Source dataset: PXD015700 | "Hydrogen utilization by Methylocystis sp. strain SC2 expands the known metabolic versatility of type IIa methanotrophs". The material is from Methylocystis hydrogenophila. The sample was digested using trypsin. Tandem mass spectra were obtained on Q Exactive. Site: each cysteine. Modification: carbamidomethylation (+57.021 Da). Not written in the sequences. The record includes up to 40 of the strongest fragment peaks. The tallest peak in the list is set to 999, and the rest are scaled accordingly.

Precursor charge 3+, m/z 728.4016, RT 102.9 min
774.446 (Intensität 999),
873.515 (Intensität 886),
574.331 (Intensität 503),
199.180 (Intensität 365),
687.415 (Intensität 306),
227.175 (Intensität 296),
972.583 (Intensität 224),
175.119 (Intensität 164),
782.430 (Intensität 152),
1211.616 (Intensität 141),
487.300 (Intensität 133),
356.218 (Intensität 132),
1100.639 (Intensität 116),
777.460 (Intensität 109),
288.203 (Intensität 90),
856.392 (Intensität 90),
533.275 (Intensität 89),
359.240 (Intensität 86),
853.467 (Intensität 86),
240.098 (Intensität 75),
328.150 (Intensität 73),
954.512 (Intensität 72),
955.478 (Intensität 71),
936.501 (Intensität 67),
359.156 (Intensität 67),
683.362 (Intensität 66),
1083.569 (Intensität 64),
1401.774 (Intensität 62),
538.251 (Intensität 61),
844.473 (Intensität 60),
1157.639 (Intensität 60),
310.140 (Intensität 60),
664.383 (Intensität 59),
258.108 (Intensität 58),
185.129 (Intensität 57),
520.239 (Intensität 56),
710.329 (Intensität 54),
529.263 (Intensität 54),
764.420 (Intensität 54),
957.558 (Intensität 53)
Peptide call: LIEPETVATEQVVSLSQAIR (confident)
PTMs: none | Molecular formula: C95H163N25O33 | Theoretical neutral mass: 2182.1845 Da | Share of listed intensity explained: 86% | Bonds covered: 16 of 19 | Order not fixed by the main ion series: P4-T6
Assigned peaks: 175.119 -> y1 | 185.129 -> AI internal | 199.180 -> a2 | 227.175 -> b2 | 240.098 -> EQ-H2O internal | 258.108 -> EQ internal | 288.203 -> y2 | 310.140 -> PET-H2O internal | 328.150 -> PET internal | 356.218 -> b3 | 359.156 -> TEQ internal | 359.240 -> y3 | 487.300 -> y4 | 574.331 -> y5 | 683.362 -> b6 | 687.415 -> y6 | 764.420 -> b7-H2O | 774.446 -> y7 | 782.430 -> b7 | 853.467 -> b8 | 873.515 -> y8 | 936.501 -> b9-H2O | 954.512 -> b9 | 972.583 -> y9 | 1100.639 -> y10 | 1211.616 -> b11 | 1401.774 -> y13